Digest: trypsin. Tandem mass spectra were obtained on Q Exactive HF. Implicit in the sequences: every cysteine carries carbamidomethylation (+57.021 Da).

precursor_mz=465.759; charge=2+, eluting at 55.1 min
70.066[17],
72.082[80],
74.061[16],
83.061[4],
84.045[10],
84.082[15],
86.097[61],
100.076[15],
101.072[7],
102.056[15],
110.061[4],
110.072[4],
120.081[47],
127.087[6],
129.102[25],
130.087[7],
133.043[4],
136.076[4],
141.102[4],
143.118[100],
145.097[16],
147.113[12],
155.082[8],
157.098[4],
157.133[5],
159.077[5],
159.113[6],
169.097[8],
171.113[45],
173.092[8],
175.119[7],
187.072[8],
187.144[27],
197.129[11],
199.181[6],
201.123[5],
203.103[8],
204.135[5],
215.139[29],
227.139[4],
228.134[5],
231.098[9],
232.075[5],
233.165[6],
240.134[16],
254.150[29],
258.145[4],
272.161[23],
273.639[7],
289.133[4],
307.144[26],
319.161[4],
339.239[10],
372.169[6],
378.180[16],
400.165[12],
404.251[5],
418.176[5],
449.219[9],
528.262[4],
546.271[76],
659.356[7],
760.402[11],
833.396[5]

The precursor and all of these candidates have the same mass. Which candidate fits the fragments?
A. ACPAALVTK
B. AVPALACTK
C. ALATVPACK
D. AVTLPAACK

Option D, AVTLPAACK. The matched b and y ions number 3 for A, 3 for B, 3 for C and 10 for D.

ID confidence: almost certain
Marked peaks:
70.066	immonium P
72.082	immonium V
74.061	immonium T
84.082	immonium K-17
86.097	immonium L/I
129.102	y1-18
130.087	y1-17
133.043	immonium C(cam)
141.102	int PA-28
143.118	a2
147.113	y1
169.097	int PA
171.113	b2
187.144	int TL-28
197.129	int TL-18
201.123	int VT
215.139	int TL
232.075	int AC
240.134	int PAA
254.150	b3-18
272.161	b3
273.639	y5^2
289.133	y2-18
307.144	y2
378.180	y3
400.165	int PAAC
449.219	y4
546.271	y5
659.356	y6
760.402	y7